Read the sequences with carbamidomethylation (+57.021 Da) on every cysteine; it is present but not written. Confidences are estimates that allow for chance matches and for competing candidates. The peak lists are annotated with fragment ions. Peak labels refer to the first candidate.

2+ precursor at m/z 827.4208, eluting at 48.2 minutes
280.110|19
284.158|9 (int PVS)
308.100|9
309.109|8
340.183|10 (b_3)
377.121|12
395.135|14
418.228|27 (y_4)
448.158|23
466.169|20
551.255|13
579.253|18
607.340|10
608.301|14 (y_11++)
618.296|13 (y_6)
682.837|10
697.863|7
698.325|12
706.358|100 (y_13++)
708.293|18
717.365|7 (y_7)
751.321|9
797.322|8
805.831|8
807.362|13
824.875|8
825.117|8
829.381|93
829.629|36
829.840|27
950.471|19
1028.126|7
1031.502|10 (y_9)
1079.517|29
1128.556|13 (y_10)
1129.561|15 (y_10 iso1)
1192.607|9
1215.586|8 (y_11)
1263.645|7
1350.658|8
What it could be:
  ELPVSPWQVAEPSSK (confidence 99%)
Molecular formula: C75H116N18O24
Explained intensity: 32%
Cleavages seen: 8 of 14
Neutral mass: 1652.827 Da

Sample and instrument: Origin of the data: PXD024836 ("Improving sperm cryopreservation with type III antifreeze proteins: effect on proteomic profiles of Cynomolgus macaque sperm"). Sample conditions: organism: Macaca fascicularis; material: sperm. Proteolysis was carried out with trypsin. The experiment used timsTOF Pro as its mass spectrometer.